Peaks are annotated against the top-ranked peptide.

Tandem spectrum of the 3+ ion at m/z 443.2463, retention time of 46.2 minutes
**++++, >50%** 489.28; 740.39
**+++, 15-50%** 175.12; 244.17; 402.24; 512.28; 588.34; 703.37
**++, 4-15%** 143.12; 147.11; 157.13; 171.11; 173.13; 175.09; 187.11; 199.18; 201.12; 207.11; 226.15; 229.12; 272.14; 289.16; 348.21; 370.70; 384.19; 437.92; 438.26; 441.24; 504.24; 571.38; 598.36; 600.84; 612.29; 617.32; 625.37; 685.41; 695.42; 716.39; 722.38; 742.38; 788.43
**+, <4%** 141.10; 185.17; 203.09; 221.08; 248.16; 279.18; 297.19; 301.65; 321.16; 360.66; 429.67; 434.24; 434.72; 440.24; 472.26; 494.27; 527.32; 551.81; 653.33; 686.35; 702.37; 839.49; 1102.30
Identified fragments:
* 489.28 = y4
* 740.39 = b8
* 512.28 = b6
* 402.24 = y3
* 588.34 = y5
* 703.37 = y6
* 175.12 = y1
* 625.37 = b7
* 289.16 = y2
* 187.11 = internal-VS
* 173.13 = internal-SL-CO
* 272.14 = y2-NH3
* 384.19 = internal-PASGA
* 201.12 = internal-SL
* 226.15 = b2
* 229.12 = internal-LD
* 441.24 = b5
* 722.38 = b8-H2O
* 370.70 = b8++
* 297.19 = b3
* 686.35 = y6-NH3
* 279.18 = b3-H2O
* 472.26 = y4-NH3
* 494.27 = b6-H2O
Shortlist:
1) KPASGALDVSLNR, 99%
Mods: none
Formula: C56H98N18O19
Precursor mass error: -6.4 ppm
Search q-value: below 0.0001
Protein match: COP9 signalosome complex subunit 8 (Cops8, G3IHZ2)
Taxon: Cricetulus griseus

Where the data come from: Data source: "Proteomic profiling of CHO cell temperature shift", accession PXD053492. The sample is from Cricetulus griseus. Conditions of this sample: strain: CHO-K1 (monoclonal antibody producing); material: cells; medium: SFM-II; treatment: temperature shift to 31 °C. Digest: trypsin. The mass spectrometer used was Orbitrap Eclipse, with HCD as the fragmentation method.